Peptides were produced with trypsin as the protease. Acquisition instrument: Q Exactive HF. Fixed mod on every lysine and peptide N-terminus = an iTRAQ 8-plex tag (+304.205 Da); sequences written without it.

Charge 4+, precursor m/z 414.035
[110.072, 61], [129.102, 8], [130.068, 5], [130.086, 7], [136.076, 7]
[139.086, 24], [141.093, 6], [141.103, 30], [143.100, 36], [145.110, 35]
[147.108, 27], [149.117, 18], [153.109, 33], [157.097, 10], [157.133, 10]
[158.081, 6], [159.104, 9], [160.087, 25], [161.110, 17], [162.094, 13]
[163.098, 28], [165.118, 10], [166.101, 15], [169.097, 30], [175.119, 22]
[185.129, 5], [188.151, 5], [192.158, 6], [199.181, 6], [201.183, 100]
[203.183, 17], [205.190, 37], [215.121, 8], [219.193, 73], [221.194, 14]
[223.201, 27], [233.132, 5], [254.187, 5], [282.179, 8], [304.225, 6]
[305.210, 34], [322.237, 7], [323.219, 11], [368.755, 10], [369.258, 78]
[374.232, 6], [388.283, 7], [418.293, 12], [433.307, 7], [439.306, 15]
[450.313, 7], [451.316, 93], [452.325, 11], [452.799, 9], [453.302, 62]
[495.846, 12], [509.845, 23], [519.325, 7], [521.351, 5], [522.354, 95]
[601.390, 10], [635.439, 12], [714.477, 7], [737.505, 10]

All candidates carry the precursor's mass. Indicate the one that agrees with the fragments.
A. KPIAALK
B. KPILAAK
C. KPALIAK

The answer is C, KPALIAK. Matches (b and y ions) = 5 for A, 4 for B and 7 for C.

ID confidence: 99%
Marked peaks:
internal-PAL 282.18
whole tag 305.21
b1²⁺ 369.26
y1-H2O 433.31
y1 451.32
b3²⁺ 453.30
b4²⁺ 509.85
y2 522.35
y3 635.44
b1 737.51